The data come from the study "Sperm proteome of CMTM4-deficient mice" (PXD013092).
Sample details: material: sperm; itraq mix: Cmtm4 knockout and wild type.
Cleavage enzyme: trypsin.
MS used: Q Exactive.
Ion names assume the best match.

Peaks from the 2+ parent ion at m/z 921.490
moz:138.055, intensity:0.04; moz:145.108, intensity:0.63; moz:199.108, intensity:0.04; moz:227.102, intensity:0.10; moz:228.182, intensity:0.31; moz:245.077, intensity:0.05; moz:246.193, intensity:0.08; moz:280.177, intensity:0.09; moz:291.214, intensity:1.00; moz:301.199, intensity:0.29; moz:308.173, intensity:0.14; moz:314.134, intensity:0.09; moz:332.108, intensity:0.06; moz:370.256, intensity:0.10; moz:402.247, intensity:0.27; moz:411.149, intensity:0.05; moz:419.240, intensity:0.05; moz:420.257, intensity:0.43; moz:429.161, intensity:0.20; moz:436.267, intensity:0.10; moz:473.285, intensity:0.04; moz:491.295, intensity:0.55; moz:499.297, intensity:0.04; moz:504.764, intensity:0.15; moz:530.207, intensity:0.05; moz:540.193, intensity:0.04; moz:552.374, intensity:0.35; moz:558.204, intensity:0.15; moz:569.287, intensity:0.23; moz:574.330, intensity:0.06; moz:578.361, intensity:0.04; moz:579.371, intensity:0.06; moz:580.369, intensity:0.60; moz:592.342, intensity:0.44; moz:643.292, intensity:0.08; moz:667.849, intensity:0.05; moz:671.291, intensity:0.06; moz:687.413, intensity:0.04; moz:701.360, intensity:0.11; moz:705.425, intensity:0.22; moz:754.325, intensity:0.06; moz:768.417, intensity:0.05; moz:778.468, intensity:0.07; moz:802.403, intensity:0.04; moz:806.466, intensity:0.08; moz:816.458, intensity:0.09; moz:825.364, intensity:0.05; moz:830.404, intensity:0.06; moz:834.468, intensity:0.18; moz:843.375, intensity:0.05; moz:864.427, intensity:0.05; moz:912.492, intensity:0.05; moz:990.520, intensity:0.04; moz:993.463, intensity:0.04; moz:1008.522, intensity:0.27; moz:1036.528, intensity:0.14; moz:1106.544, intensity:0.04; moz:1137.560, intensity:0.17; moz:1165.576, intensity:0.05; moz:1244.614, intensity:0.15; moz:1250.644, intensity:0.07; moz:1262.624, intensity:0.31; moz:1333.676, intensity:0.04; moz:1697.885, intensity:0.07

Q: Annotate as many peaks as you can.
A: 291.214 y(1) | 145.108 whole tag | 580.369 b(2) | 491.295 y(3) | 592.342 y(4) | 420.257 y(2) | 552.374 a(2) | 1262.624 y(10) | 1008.522 b(6) | 402.247 y(2)-H2O | 569.287 b(7)²⁺ | 705.425 y(5) | 429.161 internal PESD | 834.468 y(6) | 1137.560 b(7) | 558.204 internal PESDE | 504.764 b(6)²⁺ | 1244.614 y(10)-H2O | 308.173 b(1) | 1036.528 y(8) | 227.102 internal PE | 370.256 internal K[+144.1021]P | 280.177 a(1) | 816.458 y(6)-H2O | 314.134 internal PES | 806.466 b(4) | 1250.644 b(8) | 778.468 a(4) | 332.108 internal ESD | 574.330 y(4)-H2O | 671.291 internal PESDEL | 912.492 p-H2O²⁺ | 245.077 internal DE | 1165.576 y(9) | 499.297 internal K[+144.1021]PE | 990.520 b(6)-H2O | 687.413 y(5)-H2O | 473.285 y(3)-H2O | 199.108 internal PE-CO | 1333.676 b(9)-H2O

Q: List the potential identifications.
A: [+144.1021]-YK[+144.1021]PESDELTAEK[+144.1021]
ID confidence: probable
Next best: nothing close

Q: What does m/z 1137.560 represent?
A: The annotation at m/z 1137.560 is b(7), which stands for the first 7 residues (YKPESDE), charge 1+.

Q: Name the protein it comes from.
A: Protein disulfide-isomerase (P4hb, P09103), residues 329 to 340.

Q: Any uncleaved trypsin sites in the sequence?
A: No site was missed.

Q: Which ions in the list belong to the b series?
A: b1, b2, b4, b6, b7 and b8.